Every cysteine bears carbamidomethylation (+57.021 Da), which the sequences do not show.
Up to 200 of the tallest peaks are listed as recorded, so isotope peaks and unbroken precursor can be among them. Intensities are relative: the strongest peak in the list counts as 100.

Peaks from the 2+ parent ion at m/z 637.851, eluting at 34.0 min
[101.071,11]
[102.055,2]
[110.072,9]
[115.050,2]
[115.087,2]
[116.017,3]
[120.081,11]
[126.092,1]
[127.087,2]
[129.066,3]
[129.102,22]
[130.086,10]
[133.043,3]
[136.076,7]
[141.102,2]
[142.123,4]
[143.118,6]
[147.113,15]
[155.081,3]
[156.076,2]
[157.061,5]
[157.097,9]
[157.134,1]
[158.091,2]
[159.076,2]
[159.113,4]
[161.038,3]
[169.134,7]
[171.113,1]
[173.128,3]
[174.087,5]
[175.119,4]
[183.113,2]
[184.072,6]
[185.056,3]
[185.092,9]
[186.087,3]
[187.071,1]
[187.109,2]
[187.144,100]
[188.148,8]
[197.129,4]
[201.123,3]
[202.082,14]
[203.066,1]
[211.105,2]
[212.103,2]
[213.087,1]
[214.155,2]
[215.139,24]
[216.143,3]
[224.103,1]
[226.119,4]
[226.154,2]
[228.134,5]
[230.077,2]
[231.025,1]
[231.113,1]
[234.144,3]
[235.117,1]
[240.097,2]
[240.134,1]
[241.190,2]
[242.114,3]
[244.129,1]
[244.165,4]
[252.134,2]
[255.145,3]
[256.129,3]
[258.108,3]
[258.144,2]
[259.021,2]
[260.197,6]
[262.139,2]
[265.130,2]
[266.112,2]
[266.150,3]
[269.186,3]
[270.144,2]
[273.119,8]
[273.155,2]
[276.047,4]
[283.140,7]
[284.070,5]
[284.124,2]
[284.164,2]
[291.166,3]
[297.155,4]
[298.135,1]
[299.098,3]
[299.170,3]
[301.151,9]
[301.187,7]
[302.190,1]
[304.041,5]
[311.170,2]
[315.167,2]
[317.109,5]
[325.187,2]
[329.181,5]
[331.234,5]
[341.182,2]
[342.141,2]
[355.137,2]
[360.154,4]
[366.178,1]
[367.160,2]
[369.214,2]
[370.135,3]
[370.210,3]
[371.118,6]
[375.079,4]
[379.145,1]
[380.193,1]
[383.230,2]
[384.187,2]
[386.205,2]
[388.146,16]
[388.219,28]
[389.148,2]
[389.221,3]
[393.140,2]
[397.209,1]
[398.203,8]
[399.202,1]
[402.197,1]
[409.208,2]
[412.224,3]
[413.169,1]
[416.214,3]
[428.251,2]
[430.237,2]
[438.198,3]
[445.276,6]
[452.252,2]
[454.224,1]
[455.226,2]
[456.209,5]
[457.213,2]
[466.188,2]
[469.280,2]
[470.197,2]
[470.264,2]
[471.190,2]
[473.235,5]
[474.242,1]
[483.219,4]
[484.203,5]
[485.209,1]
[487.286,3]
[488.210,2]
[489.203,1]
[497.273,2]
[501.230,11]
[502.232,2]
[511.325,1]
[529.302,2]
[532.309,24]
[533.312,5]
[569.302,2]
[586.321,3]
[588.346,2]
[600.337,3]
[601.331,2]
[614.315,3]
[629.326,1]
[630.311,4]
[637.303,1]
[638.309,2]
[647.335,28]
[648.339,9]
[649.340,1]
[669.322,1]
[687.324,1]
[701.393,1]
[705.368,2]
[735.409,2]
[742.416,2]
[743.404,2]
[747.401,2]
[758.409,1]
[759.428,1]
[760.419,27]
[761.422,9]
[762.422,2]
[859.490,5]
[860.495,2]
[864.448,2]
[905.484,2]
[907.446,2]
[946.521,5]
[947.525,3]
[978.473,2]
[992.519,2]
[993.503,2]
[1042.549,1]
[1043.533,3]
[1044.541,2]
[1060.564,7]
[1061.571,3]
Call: TLNSVLN[+0.9840]SNAIK
Confidence: almost certain, 99%
Chemical formula: C54H95N15O20
Bonds covered: 10 of 11
Taxon: Homo sapiens
Precursor neutral mass: 1273.687 Da
Matched peaks: 187.14 = a2, 647.34 = y6, 388.22 = a4, 760.42 = y7, 215.14 = b2, 532.31 = y5, 129.10 = y1-H2O, 388.15 = int. N[+0.9840]SNA, 147.11 = y1, 202.08 = int. NS, 130.09 = y1-NH3, 761.42 = y7 13C, 301.15 = int. NSV, 648.34 = y6 13C, 188.15 = a2 13C, 398.20 = b4-H2O, 273.12 = int. SNA, 283.14 = int. NSV-H2O, 301.19 = a3, 1060.56 = y10, 184.07 = int. NS-H2O, 260.20 = y2, 445.28 = y4, 331.23 = y3, 174.09 = int. NS-CO, 946.52 = y9, 533.31 = y5 13C, 859.49 = y8, 228.13 = int. LN, 317.11 = int. N[+0.9840]SN, 329.18 = b3, 197.13 = b2-H2O, 159.11 = int. SV-CO, 630.31 = y6-NH3, 389.22 = a4 13C, 1061.57 = y10 13C, 299.10 = int. N[+0.9840]SN-H2O, 416.21 = b4, 185.06 = int. N[+0.9840]S-H2O, 299.17 = int. NAI, 216.14 = b2 13C, 186.09 = int. NA, 1043.53 = y10-NH3, 947.53 = y9 13C, 187.11 = int. SV, 389.15 = int. N[+0.9840]SNA 13C, 315.17 = y6-H2O++, 742.42 = y7-H2O, 311.17 = b3-H2O, 386.21 = int. SNAI, 762.42 = y7 13C2, 428.25 = y4-NH3, 158.09 = int. NA-CO, 860.50 = y8 13C, 497.27 = b5-H2O, 1044.54 = y10-NH3 13C, 649.34 = y6 13C2, 203.07 = int. N[+0.9840]S, 1042.55 = y10-H2O, 302.19 = a3 13C

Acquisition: The sample was sourced from Homo sapiens. Sample details: strain: normal human dermal fibroblasts (primary); material: cell culture supernatant (secreted proteins); treatment: untreated control; method: label-free DDA, Q Exactive. Precursor fragmentation: HCD.